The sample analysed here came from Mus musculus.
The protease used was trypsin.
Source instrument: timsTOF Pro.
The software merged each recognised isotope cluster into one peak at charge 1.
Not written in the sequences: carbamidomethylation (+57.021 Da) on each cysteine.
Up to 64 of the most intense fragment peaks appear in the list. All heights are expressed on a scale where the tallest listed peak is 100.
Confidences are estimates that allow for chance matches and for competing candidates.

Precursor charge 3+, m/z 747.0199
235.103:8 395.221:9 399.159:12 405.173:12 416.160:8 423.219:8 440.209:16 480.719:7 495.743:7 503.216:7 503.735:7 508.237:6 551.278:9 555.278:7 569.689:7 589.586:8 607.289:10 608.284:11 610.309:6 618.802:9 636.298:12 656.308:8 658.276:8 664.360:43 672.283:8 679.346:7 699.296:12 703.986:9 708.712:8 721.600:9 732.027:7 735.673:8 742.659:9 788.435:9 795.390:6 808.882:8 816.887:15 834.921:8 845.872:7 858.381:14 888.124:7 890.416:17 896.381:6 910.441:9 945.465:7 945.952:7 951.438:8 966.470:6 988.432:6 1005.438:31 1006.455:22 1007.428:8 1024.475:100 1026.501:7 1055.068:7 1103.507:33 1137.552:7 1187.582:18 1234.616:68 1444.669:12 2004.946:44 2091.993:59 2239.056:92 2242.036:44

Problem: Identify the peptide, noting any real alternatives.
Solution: {"FSDTRPWDPLNDMIQFEK": "99%"}

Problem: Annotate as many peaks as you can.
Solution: 423.219 = y3; 551.278 = y4; 664.360 = y5; 910.441 = y7; 1024.475 = y8; 1137.552 = y9; 1234.616 = y10; 816.887 = y13^2+; 945.465 = y15^2+; 2004.946 = y16; 2091.993 = y17; 607.289 = b5; 890.416 = b7; 1005.438 = b8; 503.216 = b8^2+; 608.284 = b10^2+; 1444.669 = b12; 1006.455 = y8-H2O; 503.735 = y8-H2O^2+; 988.432 = b8-NH3; 656.308 = b11-H2O^2+; 2239.056 = precursor